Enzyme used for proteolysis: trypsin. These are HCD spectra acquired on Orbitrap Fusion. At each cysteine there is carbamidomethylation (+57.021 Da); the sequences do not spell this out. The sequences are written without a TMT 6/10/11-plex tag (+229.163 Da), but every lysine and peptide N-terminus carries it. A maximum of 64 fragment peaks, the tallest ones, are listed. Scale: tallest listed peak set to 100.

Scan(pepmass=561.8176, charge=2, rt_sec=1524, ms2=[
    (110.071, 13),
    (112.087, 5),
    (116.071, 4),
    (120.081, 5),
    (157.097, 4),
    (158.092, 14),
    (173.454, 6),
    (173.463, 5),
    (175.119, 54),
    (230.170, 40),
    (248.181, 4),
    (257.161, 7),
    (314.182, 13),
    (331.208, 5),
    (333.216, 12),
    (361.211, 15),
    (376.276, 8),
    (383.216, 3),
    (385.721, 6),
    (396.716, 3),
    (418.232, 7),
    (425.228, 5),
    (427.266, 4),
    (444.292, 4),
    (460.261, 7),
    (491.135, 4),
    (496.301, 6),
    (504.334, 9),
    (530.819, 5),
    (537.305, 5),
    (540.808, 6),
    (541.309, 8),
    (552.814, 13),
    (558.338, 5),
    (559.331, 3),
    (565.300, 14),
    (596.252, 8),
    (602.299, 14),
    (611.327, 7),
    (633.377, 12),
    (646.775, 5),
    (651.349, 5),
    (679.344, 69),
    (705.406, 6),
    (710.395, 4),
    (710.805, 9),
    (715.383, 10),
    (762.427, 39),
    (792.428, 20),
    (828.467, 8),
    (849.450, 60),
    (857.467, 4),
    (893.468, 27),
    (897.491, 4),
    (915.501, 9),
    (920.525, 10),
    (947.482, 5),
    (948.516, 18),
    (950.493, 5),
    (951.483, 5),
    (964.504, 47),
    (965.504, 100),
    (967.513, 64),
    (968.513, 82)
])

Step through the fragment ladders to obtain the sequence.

Charge 2+ and m/z 561.8176 put the neutral mass of the precursor at 1121.621 Da.

From the C-terminus, the y series, with water plus one proton (19.018) as its origin:
y1 175.119: +156.101 = R
y ion 331.208: +156.089 = possibly R, or G + V
y ion 444.292: +113.084 = L/I
y ion 558.338: +114.046 = N
y ion 705.406: +147.068 = F
y ion 762.427: +57.021 = G
Subtract the last y ion from the whole peptide (MH+): 360.20 = M with the terminal +229.16

b fragments, read from the N-terminus, starting with one proton (1.007):
b1 361.211: +360.204 = M with the terminal +229.16
b2 418.232: +57.021 = G
b3 565.300: +147.068 = F
b4 679.344: +114.044 = N
b5 792.428: +113.084 = L/I
b6 849.450: +57.022 = G
b7 948.516: +99.066 = V
Last b -> MH+ - H2O (whole peptide): 156.10 = R

For the matched peptide, MGFNIGVR, the calculated mass is 1121.622 Da. The mass differences alone cannot distinguish L from I.

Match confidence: 99%
Assignments: 112.09 = immonium R-NH3, 120.08 = immonium F, 157.10 = internal GV, 158.09 = y(1)-NH3, 175.12 = y(1), 230.17 = tag ion, 257.16 = y(2)-NH3, 314.18 = y(3)-NH3, 331.21 = y(3), 333.22 = a(1), 361.21 = b(1), 418.23 = b(2), 427.27 = y(4)-NH3, 444.29 = y(4), 537.31 = a(3), 541.31 = y(5)-NH3, 552.81 = parent-H2O++, 558.34 = y(5), 565.30 = b(3), 651.35 = a(4), 679.34 = b(4), 705.41 = y(6), 762.43 = y(7), 792.43 = b(5), 849.45 = b(6), 920.53 = a(7), 948.52 = b(7)
Probable second peptide in the scan: EQDLLSHEQK, 3+, precursor 562.31. Ions: 376.28 = y(1), 504.33 = y(2), 602.30 = b(3), 633.38 = y(3), 715.38 = b(4), 828.47 = b(5), 857.47 = y(5), 915.50 = b(6)